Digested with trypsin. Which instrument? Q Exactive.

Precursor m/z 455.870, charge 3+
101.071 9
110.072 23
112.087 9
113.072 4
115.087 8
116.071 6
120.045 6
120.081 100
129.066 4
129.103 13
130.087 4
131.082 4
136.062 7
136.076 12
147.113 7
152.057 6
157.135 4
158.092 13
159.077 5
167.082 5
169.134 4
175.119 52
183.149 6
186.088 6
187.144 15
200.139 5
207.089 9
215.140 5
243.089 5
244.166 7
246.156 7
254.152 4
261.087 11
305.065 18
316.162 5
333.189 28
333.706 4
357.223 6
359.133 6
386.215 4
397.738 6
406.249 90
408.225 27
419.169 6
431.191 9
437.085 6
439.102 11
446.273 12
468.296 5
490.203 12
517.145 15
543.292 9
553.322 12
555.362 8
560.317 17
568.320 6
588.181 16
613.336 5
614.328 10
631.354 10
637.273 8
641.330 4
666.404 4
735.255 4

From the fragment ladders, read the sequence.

The precursor, m/z 455.870 with charge state 3+, has neutral mass 1364.588 Da.

Beginning at water plus a proton (19.018), read the y ions from the C-terminus:
y1 175.119: +156.101 = R
y2 246.156: +71.037 = A
y3 333.189: +87.033 = S
y4 446.273: +113.084 = L/I
y5 560.317: +114.044 = N
y6 631.354: +71.037 = A
Delta (MH+ - last y): 734.24 = a stretch of undetermined residues

b ions read from the N-terminal end; the starting point is a proton (1.007):
b(n) 305.065: +304.058 = a stretch of undetermined residues
b(n) 517.145: +212.080 = a gap consistent with D + P
b(n) 588.181: +71.036 = A
b(n) 735.255: +147.074 = F

These singly charged ions give only part of the sequence: (304.058 Da)(212.080 Da)AFANLSAR. I and L are not distinguished.

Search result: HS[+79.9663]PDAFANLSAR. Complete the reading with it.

304.058 = HS[+79.9663] (calculated 304.057)
212.080 = PD (calculated 212.080)
Peptide mass: 1364.587 Da (calculated).

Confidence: 0.99
Peak labels:
- y(1), 175.119
- y(2), 246.156
- y(3), 333.189
- y(4), 446.273
- y(5), 560.317
- y(6), 631.354
- b(2), 305.065
- b(4), 517.145
- b(5), 588.181
- b(6), 735.255
- y(1)-17, 158.092
- y(3)-17, 316.162
- y(5)-17, 543.292
- y(6)-17, 614.328
- b(2)-98, 207.089
- b(4)-98, 419.169
- b(5)-98, 490.203
- b(6)-98, 637.273
- internal SA-28, 131.082
- internal SA, 159.077
- internal AN, 186.088
- internal PDAF, 431.191
- imm H, 110.072
- imm R-17, 112.087
- imm F, 120.081